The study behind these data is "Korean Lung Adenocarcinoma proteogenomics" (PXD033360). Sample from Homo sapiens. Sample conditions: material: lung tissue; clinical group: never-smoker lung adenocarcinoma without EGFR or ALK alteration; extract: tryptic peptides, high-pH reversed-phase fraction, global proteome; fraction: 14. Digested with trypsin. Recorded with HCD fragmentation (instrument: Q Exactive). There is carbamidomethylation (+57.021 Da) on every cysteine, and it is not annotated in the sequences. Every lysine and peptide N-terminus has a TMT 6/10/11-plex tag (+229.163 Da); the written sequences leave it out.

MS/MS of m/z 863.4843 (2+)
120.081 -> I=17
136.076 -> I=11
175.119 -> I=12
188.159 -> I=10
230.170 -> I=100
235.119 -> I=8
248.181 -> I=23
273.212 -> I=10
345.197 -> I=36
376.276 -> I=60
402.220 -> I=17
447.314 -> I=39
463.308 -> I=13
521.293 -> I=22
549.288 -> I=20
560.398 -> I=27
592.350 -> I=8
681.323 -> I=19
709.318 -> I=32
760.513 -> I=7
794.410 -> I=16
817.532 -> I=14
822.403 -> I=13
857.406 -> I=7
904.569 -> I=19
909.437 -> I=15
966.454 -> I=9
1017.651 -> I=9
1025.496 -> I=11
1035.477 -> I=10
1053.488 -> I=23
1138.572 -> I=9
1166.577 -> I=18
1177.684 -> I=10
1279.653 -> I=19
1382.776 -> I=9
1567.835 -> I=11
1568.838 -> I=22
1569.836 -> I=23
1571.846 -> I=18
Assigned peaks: 230.17 cleaved tag | 376.28 y1 | 447.31 y2 | 345.20 b1 | 709.32 b4 | 560.40 y3 | 1053.49 b8 | 521.29 a3 | 549.29 b3 | 681.32 a4 | 904.57 y7 | 1279.65 b10 | 1166.58 b9 | 402.22 b2 | 120.08 imm. F | 794.41 a5 | 909.44 b6 | 817.53 y6 | 822.40 b5 | 1025.50 a8 | 1035.48 b8-H2O | 1177.68 y9 | 966.45 b7 | 1017.65 y8 | 1138.57 a9 | 760.51 y5
Best candidate: DGFCLSGSILAK
Reliability: firm
Mass error: +0.2 ppm; Bonds covered: 11 of 11; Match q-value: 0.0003; Protein: Oxysterol-binding protein-related protein 8 (OSBPL8, Q9BZF1); Location: 528-539; Organism: Homo sapiens; Precursor neutral mass: 1724.954 Da; Order not fixed by the main ion series: none